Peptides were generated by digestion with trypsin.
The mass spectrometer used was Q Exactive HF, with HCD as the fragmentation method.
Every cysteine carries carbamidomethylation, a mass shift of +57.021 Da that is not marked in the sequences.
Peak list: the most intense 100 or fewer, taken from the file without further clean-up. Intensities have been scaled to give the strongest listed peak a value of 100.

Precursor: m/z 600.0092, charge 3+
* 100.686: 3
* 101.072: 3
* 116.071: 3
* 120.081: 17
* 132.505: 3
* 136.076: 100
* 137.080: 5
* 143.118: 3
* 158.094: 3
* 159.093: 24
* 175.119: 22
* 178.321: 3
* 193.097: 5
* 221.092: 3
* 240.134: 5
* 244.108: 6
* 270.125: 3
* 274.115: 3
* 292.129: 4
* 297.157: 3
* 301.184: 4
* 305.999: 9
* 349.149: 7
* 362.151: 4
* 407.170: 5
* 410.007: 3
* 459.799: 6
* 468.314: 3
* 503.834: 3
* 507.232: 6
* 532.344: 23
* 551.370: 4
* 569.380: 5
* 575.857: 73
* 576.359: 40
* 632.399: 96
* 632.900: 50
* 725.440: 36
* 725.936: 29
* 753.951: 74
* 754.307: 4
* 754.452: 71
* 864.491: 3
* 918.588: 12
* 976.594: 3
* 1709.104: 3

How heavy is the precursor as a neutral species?
Neutral mass: 1797.006 Da; formula: (m/z − 1.00728) × 3.

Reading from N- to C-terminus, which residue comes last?
That is arginine (R).

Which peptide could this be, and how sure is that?
AGYGWLSGAPIRPLAIR
Probability correct: 0.99

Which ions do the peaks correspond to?
* 136.08 = imm. Y
* 632.40 = y12²⁺
* 753.95 = y14²⁺
* 575.86 = y11²⁺
* 754.45 = y14²⁺ 13C
* 632.90 = y12²⁺ 13C
* 576.36 = y11²⁺ 13C
* 725.44 = y13²⁺
* 725.94 = y13²⁺ 13C
* 159.09 = imm. W
* 532.34 = y10²⁺
* 175.12 = y1
* 918.59 = y8-NH3
* 349.15 = b4
* 244.11 = internal-GW
* 459.80 = y8-NH3²⁺
* 407.17 = internal-YGW
* 569.38 = y5
* 193.10 = internal-GY-CO
* 137.08 = imm. Y 13C
* 292.13 = b3
* 503.83 = y9²⁺
* 468.31 = y8²⁺
* 101.07 = a2
* 274.12 = b3-H2O
* 221.09 = internal-GY
* 158.09 = y1-NH3

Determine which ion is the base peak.
The peak at m/z 136.076 comes from imm. Y, that is, the immonium ion of tyrosine.